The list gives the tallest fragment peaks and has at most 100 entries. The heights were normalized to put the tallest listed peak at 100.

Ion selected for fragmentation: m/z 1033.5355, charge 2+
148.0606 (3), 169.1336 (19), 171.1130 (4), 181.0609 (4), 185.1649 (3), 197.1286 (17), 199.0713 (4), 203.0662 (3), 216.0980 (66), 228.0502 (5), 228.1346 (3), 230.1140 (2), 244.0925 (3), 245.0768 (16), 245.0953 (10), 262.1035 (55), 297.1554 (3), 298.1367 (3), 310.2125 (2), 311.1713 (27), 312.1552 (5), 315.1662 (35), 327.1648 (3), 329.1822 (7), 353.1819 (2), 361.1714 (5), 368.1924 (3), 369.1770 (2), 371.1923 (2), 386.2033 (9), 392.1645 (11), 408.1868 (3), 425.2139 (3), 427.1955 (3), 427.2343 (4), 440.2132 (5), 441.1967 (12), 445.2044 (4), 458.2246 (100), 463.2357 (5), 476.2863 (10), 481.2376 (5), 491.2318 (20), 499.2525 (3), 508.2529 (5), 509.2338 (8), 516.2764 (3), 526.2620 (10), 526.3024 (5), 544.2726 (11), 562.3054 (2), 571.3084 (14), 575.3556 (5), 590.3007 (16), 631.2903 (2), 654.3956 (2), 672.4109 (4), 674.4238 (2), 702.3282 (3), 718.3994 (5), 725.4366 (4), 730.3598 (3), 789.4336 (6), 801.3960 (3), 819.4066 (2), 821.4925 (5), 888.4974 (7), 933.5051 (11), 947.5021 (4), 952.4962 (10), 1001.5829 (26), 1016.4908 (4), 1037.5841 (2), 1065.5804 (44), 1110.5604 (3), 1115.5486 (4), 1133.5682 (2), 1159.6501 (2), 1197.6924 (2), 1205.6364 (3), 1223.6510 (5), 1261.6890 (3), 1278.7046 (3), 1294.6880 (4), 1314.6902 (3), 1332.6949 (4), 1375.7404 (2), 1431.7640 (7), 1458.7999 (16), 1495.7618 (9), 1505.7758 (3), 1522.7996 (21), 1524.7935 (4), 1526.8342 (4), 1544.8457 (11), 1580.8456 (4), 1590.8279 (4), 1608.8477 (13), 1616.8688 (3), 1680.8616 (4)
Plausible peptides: {"SQVAGTPM[Oxidation]FVVKAYLPVNE": "99%"}
Mods: oxidation on M8
Elemental formula: C94H148N22O28S
Precursor error: +0.5 ppm
Intensity explained: 73%
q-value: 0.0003
Measured neutral mass: 2065.056 Da
Labelled peaks: y1+ (148.0606); y2+ (262.1035); y3+ (361.1714); y4+ (458.2246); y5+ (571.3084); y8+ (933.5051); y11+ (1278.7046); y13+ (1522.7996); y15+ (1680.8616); b2+ (216.0980); b3+ (315.1662); b4+ (386.2033); b6+ (544.2726); b11+ (1133.5682); b13+ (1332.6949); b14+ (1495.7618); b15+ (1608.8477); y2-H2O+ (244.0925); y2-NH3+ (245.0768); y4-H2O+ (440.2132); y4-NH3+ (441.1967); y11-NH3+ (1261.6890); y13-CH4SO+ (1458.7999); y13-NH3+ (1505.7758); y15-CH4SO+ (1616.8688); b2-NH3+ (199.0713); b3-H2O+ (297.1554); b3-NH3+ (298.1367); b4-H2O+ (368.1924); b4-NH3+ (369.1770); b5-H2O+ (425.2139); b6-H2O+ (526.2620); b10-H2O+ (1016.4908); b11-H2O+ (1115.5486); b13-H2O+ (1314.6902); b14-CH4SO+ (1431.7640); b15-CH4SO+ (1544.8457); b15-H2O+ (1590.8279); a6+ (516.2764); a15+ (1580.8456); internal PV-CO (169.1336); internal VA (171.1130); internal PV (197.1286); internal QV (228.1346); internal AGT (230.1140); internal PM[Oxidation] (245.0953); internal LPV (310.2125); internal PVN (311.1713); internal AGTP (327.1648); internal VAGT (329.1822); internal PM[Oxidation]F (392.1645); internal KAYL (476.2863); internal PM[Oxidation]FV (491.2318); internal PM[Oxidation]FVV (590.3007); internal PM[Oxidation]FVVK (718.3994)

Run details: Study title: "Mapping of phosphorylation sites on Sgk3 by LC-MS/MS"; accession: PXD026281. The sample derives from Homo sapiens. Experimental condition: strain: HEK 293T cells (expression host); material: purified recombinant Sgk3 protein; extract: GluC digest. enzyme=Glu-C. Instrument: Q Exactive. Charge deconvolution was applied to those fragments whose charge was readable.